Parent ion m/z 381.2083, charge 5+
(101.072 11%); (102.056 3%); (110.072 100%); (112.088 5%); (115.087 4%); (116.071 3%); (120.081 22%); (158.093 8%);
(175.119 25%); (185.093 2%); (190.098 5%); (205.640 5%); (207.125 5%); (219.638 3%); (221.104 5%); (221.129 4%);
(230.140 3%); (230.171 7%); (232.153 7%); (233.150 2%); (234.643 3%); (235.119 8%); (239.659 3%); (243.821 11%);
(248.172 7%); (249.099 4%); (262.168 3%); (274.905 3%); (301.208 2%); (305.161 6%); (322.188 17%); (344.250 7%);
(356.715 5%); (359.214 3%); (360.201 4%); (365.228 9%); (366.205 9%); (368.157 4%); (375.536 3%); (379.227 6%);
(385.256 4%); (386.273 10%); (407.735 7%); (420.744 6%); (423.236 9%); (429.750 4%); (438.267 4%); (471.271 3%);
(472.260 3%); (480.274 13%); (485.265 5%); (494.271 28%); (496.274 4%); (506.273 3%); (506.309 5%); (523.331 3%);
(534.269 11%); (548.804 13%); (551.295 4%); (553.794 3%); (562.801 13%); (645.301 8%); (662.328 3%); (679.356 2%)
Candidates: {"(+229.16)-RHPHTEHVQQTFR": "very strong, 99%"}
Modifications: a TMT 6/10/11-plex tag on the N-terminus
Chemical formula: C80[13C]4H129N28[15N]O22
Backbone bonds with an ion: 11 of 12
Protein match: Heat shock protein beta-7 (Hspb7, P35385)
Residues: 152-164
Measured neutral mass: 1901.005 Da
Order taken from the database: P3-H4
Explained peaks: Imm-Q at 101.072, Imm-E at 102.056, Imm-H at 110.072, Imm-R-NH3 at 112.088, Imm-F at 120.081, y1-NH3 at 158.093, y1 at 175.119, internal HP-CO at 207.125, cleaved tag at 230.171, internal HP at 235.119, b2++ at 262.168, y2-NH3 at 305.161, y2 at 322.188, internal HTE at 368.157, b7+++ at 375.536, b4++ at 379.227, b1 at 386.273, b5-H2O++ at 420.744, y3 at 423.236, b5++ at 429.750, b6-H2O++ at 485.265, b6++ at 494.271, b2-NH3 at 506.309, b2 at 523.331, y4-NH3 at 534.269, y4 at 551.295, b7-H2O++ at 553.794, b7++ at 562.801, y5-NH3 at 662.328, y5 at 679.356

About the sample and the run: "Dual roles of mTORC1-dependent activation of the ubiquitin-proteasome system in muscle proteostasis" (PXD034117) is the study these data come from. The sample was obtained from Mus musculus. Sample conditions: material: skeletal muscle. Digestion enzyme: trypsin. Note that the instrument was Q Exactive HF.